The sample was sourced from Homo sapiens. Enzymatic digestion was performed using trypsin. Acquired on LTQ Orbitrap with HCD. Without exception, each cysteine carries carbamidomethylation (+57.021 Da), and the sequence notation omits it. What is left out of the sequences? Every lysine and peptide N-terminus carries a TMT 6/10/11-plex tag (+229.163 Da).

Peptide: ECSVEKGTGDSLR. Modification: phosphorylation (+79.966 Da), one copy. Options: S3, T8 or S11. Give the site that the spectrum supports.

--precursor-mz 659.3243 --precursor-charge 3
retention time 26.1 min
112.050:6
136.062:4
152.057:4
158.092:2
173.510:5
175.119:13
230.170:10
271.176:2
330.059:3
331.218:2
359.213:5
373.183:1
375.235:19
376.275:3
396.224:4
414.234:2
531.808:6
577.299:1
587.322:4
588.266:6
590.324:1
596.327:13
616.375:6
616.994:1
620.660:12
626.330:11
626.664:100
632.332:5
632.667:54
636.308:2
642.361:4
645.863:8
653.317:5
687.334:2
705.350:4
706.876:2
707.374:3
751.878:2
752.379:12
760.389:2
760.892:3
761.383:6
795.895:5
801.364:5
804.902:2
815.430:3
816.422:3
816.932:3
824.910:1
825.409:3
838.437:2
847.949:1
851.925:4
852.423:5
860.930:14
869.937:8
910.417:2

A fit to y8(2+) at 531.808 and y10(2+) at 645.863 is obtained with S3 and not with T8. Ion evidence (y3 at 375.235, y8(2+) at 531.808 and y10(2+) at 645.863) fits S3, not S11. Modification site S3, peptide ECS(+79.97)VEKGTGDSLR.

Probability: 99%
Matched peaks:
y1-NH3 158.092
y1 175.119
tag ion 230.170
y2-NH3 271.176
a1 331.218
b1 359.213
y3 375.235
y8(2+) 531.808
b6-H3PO4(2+) 587.322
b3-H3PO4 588.266
y9(2+) 596.327
prec-H3PO4(3+) 626.664
b6(2+) 636.308
y10(2+) 645.863
prec-H2O(3+) 653.317
b4-H3PO4 687.334
y7 705.350
b10-H3PO4(2+) 752.379
y12-H3PO4(2+) 760.389
y12-H3PO4(2+) isotope 760.892
b11-H3PO4(2+) 795.895
b10(2+) 801.364